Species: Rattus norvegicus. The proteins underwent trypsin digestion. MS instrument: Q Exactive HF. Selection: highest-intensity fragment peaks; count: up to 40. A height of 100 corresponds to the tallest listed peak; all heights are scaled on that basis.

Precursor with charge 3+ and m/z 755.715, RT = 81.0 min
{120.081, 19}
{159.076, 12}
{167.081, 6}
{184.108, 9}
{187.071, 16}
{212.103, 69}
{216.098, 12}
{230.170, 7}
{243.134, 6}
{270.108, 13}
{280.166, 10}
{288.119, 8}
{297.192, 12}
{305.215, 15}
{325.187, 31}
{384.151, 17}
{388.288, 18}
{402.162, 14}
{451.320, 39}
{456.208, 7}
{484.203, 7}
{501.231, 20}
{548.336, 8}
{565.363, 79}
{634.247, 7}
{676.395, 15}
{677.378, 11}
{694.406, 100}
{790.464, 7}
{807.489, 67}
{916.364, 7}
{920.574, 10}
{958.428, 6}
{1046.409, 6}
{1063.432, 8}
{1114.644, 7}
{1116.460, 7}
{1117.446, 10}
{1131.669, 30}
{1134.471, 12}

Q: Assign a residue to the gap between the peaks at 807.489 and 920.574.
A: gap=113.085; residue=leucine or isoleucine (L/I); residue mass=113.084

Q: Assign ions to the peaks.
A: 120.081 [F immonium]; 159.076 [a2]; 184.108 [internal PN-CO]; 187.071 [b2]; 212.103 [internal PN]; 216.098 [internal TN]; 243.134 [internal LE]; 270.108 [b3-H2O]; 288.119 [b3]; 305.215 [whole tag]; 325.187 [internal PNI]; 384.151 [b4-H2O]; 402.162 [b4]; 451.320 [y1]; 484.203 [b5-NH3]; 501.231 [b5]; 548.336 [y2-NH3]; 565.363 [y2]; 676.395 [y3-H2O]; 677.378 [y3-NH3]; 694.406 [y3]; 790.464 [y4-NH3]; 807.489 [y4]; 916.364 [b10]; 920.574 [y5]; 1046.409 [b11-NH3]; 1063.432 [b11]; 1114.644 [y7-NH3]; 1116.460 [b12-H2O]; 1117.446 [b12-NH3]; 1131.669 [y7]; 1134.471 [b12]

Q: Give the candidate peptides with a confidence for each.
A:
1) DATNVGDEGGFAPNILENK[TMTpro] (99%)